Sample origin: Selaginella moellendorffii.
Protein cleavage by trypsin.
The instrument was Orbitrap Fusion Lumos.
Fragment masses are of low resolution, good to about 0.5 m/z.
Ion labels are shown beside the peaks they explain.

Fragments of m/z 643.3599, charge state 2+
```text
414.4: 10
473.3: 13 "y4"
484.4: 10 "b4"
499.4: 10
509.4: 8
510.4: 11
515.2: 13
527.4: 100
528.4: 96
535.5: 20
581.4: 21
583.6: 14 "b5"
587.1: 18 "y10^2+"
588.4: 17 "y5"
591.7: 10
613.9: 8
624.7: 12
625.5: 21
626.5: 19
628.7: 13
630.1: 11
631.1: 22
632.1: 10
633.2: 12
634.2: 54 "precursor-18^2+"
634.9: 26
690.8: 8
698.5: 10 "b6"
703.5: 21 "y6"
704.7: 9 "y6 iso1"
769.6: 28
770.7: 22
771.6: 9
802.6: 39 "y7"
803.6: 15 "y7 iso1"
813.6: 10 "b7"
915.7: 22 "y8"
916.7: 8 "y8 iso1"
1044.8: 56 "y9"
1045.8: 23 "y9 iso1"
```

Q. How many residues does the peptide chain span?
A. Residues: 11.

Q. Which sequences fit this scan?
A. LKEIVDDALNR - confident